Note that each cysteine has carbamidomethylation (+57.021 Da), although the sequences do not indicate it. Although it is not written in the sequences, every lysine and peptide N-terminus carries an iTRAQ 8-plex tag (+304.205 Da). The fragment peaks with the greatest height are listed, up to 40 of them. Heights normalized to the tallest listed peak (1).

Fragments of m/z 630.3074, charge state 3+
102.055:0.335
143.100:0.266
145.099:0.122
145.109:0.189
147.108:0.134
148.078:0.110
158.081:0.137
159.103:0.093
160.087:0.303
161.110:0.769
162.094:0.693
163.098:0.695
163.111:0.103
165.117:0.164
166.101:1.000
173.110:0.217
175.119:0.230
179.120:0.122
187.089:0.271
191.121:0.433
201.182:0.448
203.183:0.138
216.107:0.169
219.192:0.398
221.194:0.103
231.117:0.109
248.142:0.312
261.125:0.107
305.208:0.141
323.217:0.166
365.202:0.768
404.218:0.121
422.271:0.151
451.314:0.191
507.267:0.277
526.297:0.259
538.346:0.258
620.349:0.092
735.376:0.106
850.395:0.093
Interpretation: SDLDDNEEESK
How sure: strong, 90%
Lower-ranked matches: none in contention
Monoisotopic mass: 1887.9159 Da
Precursor mass error: -8.2 ppm
Explained intensity: 14%
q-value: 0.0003
Species: Drosophila melanogaster
Measured neutral mass: 1887.900 Da
Order not shown by the fragments: S1-D2, N6-E9
Peak assignments: 102.055 = Imm-E; 305.208 = tag ion; 451.314 = y1; 507.267 = b2; 538.346 = y2; 620.349 = b3; 735.376 = b4; 850.395 = b5

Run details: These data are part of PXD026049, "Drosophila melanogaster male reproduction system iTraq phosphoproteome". Sample origin: Drosophila melanogaster. The sample: material: male reproductive system (testis, accessory gland, ejaculatory duct, ejaculatory bulb); extract: TiO2 phosphopeptide enrichment; mixed conditions: Wolbachia wMel-infected and uninfected males, 3 replicates each. Protease used: trypsin. Spectra were recorded on Q Exactive HF using HCD fragmentation.